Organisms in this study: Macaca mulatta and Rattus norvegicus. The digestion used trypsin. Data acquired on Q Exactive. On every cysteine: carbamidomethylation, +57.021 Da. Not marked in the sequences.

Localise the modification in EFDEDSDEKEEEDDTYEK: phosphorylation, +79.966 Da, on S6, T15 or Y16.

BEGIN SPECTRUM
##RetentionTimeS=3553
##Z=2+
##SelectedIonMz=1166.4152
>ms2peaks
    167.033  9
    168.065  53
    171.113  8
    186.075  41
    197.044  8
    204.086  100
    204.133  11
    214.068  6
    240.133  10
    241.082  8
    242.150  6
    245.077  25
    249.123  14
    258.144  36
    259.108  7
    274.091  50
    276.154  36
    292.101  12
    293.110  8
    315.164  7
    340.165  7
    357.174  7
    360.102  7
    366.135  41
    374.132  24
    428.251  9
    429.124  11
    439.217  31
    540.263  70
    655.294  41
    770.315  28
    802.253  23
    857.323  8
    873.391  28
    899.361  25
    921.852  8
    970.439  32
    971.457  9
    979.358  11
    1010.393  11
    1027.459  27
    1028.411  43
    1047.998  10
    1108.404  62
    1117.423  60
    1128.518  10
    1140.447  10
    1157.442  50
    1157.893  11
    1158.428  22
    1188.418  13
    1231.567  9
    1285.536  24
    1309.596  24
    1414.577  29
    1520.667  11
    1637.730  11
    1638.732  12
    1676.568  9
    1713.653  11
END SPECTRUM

Placement on S6 fits y_4 at 540.263, y_5 at 655.294 and y_9 at 1157.442; placement on T15 does not. The ions y_4 at 540.263, y_5 at 655.294 and y_9 at 1157.442 fit S6 and not Y16. Assigned site S6: EFDEDS(ph)DEKEEEDDTYEK.

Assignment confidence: 0.99
Matched peaks: 540.263: y_4, 1117.423: precursor-H3PO4++, 1157.442: y_9, 655.294: y_5, 276.154: y_2, 258.144: y_2-H2O, 439.217: y_3, 1414.577: y_11, 770.315: y_6, 245.077: int. DE, 899.361: y_7, 374.132: b_3-H2O, 1285.536: y_10, 249.123: a_2, 1713.653: y_14-H3PO4, 1010.393: y_8-H2O, 979.358: y_16-H3PO4++, 1157.893: precursor-NH3++, 857.323: y_14-H3PO4++, 293.110: int. YE, 921.852: y_15-H3PO4++, 259.108: b_2-H2O, 360.102: int. DED